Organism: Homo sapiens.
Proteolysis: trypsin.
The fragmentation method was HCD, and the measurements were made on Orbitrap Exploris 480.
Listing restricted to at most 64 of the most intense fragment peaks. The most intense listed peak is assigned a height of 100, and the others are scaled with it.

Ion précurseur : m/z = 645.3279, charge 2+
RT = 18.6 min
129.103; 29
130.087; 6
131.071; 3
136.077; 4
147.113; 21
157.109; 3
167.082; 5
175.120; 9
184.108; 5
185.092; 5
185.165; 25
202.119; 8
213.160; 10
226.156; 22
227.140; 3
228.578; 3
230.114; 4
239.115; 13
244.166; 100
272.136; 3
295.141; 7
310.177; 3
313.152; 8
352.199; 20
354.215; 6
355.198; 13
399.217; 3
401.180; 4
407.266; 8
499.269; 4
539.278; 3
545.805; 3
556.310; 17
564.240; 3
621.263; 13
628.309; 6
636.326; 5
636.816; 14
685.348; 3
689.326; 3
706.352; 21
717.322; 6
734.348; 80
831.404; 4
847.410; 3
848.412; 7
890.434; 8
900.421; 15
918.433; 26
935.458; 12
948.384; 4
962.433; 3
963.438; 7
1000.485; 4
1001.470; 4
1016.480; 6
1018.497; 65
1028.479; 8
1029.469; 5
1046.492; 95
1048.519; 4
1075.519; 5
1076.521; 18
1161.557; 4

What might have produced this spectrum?
RDEYGLPSQPK (99%)

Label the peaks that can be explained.
147.113: y1; 244.166: y2; 556.310: y5; 272.136: b2; 401.180: b3; 564.240: b4; 621.263: b5; 734.348: b6; 831.404: b7; 918.433: b8; 1046.492: b9; 129.103: y1-H2O; 130.087: y1-NH3; 226.156: y2-H2O; 227.140: y2-NH3; 354.215: y3-H2O; 355.198: y3-NH3; 539.278: y5-NH3; 717.322: b6-NH3; 900.421: b8-H2O; 1028.479: b9-H2O; 1029.469: b9-NH3; 706.352: a6; 890.434: a8; 1018.497: a9; 636.326: parent-H2O^2+; 636.816: parent-NH3^2+; 167.082: PS-H2O internal; 185.092: PS internal; 295.141: PSQ-H2O internal; 313.152: PSQ internal; 136.077: Imm-Y

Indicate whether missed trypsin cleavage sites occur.
1, after R1.

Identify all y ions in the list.
y1, y2 and y5.

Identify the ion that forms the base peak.
m/z 244.166: y2, the last 2 residues (PK), charge 1+.

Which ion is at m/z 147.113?
mz=147.113; ion=y1; description=the last residue (K), charge 1+